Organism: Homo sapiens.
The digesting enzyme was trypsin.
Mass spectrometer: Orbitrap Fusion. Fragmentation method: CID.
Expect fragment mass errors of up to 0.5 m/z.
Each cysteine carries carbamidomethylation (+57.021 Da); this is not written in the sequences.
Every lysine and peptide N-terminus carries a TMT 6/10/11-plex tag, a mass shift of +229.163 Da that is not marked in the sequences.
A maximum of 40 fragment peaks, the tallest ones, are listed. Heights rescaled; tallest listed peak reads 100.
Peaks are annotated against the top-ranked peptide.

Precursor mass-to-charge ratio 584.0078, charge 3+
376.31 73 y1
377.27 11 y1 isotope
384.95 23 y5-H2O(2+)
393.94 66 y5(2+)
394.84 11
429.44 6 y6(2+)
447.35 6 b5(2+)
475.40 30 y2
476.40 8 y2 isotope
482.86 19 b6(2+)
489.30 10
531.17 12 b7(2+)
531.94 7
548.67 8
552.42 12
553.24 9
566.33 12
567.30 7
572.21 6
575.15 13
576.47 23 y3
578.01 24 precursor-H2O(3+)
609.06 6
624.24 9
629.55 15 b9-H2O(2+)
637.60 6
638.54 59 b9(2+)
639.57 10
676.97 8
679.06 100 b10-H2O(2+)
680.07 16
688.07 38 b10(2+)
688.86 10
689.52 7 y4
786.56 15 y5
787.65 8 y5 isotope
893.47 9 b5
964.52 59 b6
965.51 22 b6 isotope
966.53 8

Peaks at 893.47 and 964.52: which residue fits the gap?
Peak-to-peak difference 71.05; matches alanine (A), residue mass 71.04.

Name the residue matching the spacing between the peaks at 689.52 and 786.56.
The two peaks differ by 97.04; this matches proline (P), residue mass 97.05.

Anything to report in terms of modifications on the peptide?
The answer is no.

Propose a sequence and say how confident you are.
YELEEAPLTVK
Probability: 99%

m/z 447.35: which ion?
The ion b5(2+) gives the peak at m/z 447.35; it corresponds to the first 5 residues (YELEE), charge 2+.

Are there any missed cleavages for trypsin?
Missed cleavages: none.

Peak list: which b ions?
b5, b6, b7, b9 and b10.

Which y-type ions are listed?
y1, y2, y3, y4, y5 and y6.